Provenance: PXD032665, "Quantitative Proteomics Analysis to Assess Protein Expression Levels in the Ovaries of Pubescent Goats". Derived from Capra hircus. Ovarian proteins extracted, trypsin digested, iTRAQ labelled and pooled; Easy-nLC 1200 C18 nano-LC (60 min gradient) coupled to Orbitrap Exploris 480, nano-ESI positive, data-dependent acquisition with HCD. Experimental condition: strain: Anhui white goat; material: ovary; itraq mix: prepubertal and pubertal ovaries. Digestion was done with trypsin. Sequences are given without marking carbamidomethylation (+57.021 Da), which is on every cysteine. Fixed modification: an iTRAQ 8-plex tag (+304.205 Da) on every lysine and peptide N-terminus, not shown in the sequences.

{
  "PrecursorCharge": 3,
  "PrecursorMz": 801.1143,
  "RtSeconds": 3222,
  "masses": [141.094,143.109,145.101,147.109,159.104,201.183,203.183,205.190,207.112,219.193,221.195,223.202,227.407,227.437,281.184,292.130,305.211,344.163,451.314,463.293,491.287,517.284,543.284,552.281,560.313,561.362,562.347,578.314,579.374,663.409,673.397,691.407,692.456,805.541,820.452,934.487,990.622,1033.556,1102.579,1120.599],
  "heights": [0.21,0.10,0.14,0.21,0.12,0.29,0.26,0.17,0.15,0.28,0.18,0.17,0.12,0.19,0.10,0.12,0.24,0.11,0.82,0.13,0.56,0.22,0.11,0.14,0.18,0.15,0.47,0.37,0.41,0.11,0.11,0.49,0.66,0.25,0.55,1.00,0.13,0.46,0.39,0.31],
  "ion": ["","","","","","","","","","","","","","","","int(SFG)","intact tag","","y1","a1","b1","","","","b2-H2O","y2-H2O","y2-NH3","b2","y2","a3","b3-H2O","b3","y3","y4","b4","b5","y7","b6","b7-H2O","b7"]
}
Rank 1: WSIENVSFGSGGALLQK (prob. 0.99)
Elemental formula: C95[13C]14H173N27[15N]2O31
Explained intensity: 71%
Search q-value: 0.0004
Measured neutral mass: 2400.321 Da